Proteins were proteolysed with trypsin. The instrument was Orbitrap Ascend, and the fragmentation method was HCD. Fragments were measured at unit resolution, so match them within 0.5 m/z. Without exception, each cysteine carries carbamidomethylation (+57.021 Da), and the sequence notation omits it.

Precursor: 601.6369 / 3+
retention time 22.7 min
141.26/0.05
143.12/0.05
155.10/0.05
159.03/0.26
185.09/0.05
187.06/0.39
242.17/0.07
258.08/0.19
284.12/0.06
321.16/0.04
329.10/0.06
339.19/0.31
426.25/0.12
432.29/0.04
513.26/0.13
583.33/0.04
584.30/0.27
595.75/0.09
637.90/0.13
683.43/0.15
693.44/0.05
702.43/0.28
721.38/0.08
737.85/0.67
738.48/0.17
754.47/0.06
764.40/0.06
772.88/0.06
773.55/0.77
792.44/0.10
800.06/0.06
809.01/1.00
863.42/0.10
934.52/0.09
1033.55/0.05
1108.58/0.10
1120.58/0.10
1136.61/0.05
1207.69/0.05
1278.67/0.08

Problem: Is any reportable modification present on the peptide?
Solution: Yes. Modification list: a heavy SILAC label on R7 and a heavy SILAC label on K19.

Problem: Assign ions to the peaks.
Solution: 155.10 is y1 | 159.03 is a2 | 187.06 is b2 | 242.17 is y2 | 258.08 is b3 | 321.16 is y3-18 | 329.10 is b4 | 339.19 is y3 | 426.25 is y4 | 513.26 is y5 | 584.30 is y6 | 595.75 is precursor-18^3 | 637.90 is y13^2 | 683.43 is y7 | 693.44 is y14-18^2 | 702.43 is y14^2 | 737.85 is y15^2 | 754.47 is y8 | 773.55 is y16^2 | 792.44 is b8 | 800.06 is y17-18^2 | 809.01 is y17^2 | 1108.58 is y12 | 1120.58 is b12

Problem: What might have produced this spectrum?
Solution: GEAAAER[Label:13C(6)15N(4)]PGEAAVASSPSK[Label:13C(6)15N(2)]
ID confidence: 0.99

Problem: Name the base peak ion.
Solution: The ion y17^2 accounts for m/z 809.01: the last 17 residues (AAAERPGEAAVASSPSK), charge 2+.

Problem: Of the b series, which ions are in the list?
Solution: b2, b3, b4, b8 and b12.